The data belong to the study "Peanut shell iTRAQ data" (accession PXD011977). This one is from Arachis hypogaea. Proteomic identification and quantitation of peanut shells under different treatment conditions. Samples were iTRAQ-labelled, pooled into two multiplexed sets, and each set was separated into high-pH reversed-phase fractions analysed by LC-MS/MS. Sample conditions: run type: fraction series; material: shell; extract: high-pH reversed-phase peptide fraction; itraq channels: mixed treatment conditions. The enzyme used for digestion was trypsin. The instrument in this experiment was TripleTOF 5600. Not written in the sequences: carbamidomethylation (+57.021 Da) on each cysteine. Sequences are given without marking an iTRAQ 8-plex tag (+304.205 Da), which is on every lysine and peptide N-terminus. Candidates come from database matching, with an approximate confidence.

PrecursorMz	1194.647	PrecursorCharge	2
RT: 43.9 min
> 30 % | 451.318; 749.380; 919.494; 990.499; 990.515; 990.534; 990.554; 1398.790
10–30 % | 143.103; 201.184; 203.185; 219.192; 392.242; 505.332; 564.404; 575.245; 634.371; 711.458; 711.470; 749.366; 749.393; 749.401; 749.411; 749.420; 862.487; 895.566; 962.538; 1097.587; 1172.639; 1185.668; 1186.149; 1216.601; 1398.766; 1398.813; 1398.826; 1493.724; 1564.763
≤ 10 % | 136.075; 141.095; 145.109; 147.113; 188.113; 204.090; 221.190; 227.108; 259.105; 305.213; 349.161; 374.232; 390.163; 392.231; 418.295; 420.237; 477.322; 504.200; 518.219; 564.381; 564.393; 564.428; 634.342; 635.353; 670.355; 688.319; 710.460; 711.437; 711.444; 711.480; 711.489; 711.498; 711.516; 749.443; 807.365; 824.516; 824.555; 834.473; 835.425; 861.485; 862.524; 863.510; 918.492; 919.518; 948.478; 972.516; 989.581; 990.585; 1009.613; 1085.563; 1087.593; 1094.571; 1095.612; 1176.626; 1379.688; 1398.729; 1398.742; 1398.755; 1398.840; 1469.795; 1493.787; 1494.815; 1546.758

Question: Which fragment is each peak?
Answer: b7 = 990.53, y9 = 1398.79, y1 = 451.32, b6 = 919.49, b5 = 862.49, b3 = 634.37, b1 = 392.24, b12 = 1564.76, int. PEYNA = 575.25, b4 = 749.40, y3 = 711.47, b2 = 505.33, y2 = 564.40, b11 = 1493.72, p-H2O++ = 1185.67, p-NH3++ = 1186.15, whole tag = 305.21, y4 = 824.56, b8 = 1087.59, b7-H2O = 972.52, imm. Y = 136.08, b10 = 1379.69, b12-H2O = 1546.76, int. PEY = 390.16

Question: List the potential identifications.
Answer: SLEDLGAPEYNAIFLK, probability 0.99